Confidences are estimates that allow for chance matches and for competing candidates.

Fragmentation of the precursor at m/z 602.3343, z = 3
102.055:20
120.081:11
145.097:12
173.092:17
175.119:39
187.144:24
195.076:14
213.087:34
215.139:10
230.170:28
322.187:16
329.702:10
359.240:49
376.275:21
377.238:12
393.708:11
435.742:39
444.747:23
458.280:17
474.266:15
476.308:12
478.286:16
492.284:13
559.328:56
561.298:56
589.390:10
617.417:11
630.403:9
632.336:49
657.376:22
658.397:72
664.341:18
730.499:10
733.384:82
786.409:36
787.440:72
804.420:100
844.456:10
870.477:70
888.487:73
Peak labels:
  102.055 Imm-E
  145.097 int. AT-CO
  173.092 int. AT
  175.119 y1
  187.144 int. TI-CO
  215.139 int. TI
  230.170 cleaved tag
  359.240 y3
  393.708 y8-H2O++
  458.280 b2
  474.266 y4
  559.328 b3
  561.298 y5
  630.403 a4
  632.336 y6
  658.397 b4
  733.384 y7
  786.409 y8-H2O
  787.440 b5
  804.420 y8
  870.477 b6-H2O
  888.487 b6
Proposed peptides:
1) [TMT6plex]-LDTVETIATASDALR [0.99]
Modified residues: a TMT 6/10/11-plex tag on the N-terminus
Cleavages seen: 12 of 14
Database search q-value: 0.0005

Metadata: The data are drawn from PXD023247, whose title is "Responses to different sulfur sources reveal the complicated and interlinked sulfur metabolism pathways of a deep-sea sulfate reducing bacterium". Sample organism: Oceanidesulfovibrio marinus. Digestion enzyme: trypsin. Run on Q Exactive Plus, fragmented with HCD.